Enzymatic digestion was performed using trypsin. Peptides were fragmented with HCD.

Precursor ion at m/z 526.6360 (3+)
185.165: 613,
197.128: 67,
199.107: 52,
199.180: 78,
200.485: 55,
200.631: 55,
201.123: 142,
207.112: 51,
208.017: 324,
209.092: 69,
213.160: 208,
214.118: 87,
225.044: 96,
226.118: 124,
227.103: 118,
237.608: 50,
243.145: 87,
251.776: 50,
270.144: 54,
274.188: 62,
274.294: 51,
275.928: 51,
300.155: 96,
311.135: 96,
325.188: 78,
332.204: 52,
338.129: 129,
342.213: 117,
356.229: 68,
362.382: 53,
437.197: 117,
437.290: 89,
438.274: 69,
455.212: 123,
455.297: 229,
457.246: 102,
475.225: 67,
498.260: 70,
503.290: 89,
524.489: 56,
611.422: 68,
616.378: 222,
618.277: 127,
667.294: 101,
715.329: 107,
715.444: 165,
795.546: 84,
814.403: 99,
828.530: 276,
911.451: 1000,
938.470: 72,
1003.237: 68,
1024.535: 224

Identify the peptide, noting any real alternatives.
IVVNKLPVEEYFK (prob. 99%)

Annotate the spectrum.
[(185.17, "a2"), (213.16, "b2"), (342.21, "int(VNK)"), (356.23, "int(NKL)"), (455.21, "int(PVEE)"), (455.30, "int(VNKL)"), (457.25, "y3"), (618.28, "int(PVEEY)"), (715.33, "y5"), (814.40, "y6"), (911.45, "y7"), (1024.54, "y8")]